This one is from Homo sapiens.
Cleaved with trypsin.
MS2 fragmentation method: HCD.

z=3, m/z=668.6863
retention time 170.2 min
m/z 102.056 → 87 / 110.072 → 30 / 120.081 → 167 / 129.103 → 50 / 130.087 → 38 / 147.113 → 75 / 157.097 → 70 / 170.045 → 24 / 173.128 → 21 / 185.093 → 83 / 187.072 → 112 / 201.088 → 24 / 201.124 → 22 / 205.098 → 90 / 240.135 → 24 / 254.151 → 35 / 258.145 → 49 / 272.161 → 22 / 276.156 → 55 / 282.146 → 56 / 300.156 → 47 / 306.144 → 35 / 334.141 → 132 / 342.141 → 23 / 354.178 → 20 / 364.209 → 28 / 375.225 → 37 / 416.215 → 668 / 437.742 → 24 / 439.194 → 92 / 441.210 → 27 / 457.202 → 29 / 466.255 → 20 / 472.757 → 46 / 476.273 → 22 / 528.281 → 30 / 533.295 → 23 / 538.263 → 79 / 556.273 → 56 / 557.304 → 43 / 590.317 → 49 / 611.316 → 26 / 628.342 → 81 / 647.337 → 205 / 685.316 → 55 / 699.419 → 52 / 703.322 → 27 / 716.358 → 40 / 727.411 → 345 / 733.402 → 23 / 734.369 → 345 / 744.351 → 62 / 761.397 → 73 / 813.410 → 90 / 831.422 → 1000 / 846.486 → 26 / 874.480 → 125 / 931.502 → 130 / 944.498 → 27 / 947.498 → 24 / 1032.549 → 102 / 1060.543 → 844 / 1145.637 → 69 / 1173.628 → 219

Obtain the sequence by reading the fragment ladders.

Precursor m/z 668.6863 at 3+ works out to 2003.037 Da neutral mass.

Start at 19.018 (water plus a proton) and follow the y series from the C-terminus:
y1 147.113: +128.095 = K
y2 276.156: +129.043 = E
y3 375.225: +99.069 = V
y4 476.273: +101.048 = T
y5 533.295: +57.022 = G
y6 590.317: +57.022 = G
y7 647.337: +57.020 = G
y8 734.369: +87.032 = S
y9 831.422: +97.053 = P
y10 944.498: +113.076 = L/I
Remaining mass between the last y ion and MH+: 1059.55 = an unread stretch

The b-ion series, read from the N-terminus, with a start of 1.007 (one proton):
b2 201.088: +200.081 = a gap that could be A + E
b3 300.156: +99.068 = V
b5 557.304: +257.148 = a gap that could be E + K, or R + T
b6 628.342: +71.038 = A
b7 727.411: +99.069 = V
b8 874.480: +147.069 = F
b9 931.502: +57.022 = G
b10 1060.543: +129.041 = E
b11 1173.628: +113.085 = L/I

Together the steps give [gap 200.081]V[gap 257.148]AVFGELPSGGGTVEK, with each open stretch written as its mass. L stands for leucine or isoleucine, which have the same mass.

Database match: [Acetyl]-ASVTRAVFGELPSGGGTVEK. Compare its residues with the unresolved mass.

- [Acetyl]-AS: calculated 200.080, observed 200.081
- TR: calculated 257.149, observed 257.148
The peptide's calculated mass is 2003.032 Da.

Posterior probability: 99%
Ions assigned:
102.056 → immonium E
120.081 → immonium F
129.103 → y1-H2O
130.087 → y1-NH3
147.113 → y1
157.097 → int(PS-CO)
173.128 → int(VT-CO)
185.093 → int(PS)
187.072 → int(GE)
201.088 → b2
201.124 → int(VT)
205.098 → int(FG)
258.145 → y2-H2O
272.161 → a3
276.156 → y2
282.146 → b3-H2O
300.156 → b3
334.141 → int(FGE)
364.209 → b7²⁺
375.225 → y3
416.215 → y9²⁺
437.742 → b8²⁺
457.202 → int(PSGGGT)
466.255 → b9²⁺
472.757 → y10²⁺
476.273 → y4
533.295 → y5
557.304 → b5
590.317 → y6
611.316 → b6-NH3
628.342 → b6
647.337 → y7
699.419 → a7
716.358 → y8-H2O
727.411 → b7
734.369 → y8
813.410 → y9-H2O
831.422 → y9
846.486 → a8
874.480 → b8
931.502 → b9
944.498 → y10
1032.549 → a10
1060.543 → b10
1145.637 → a11
1173.628 → b11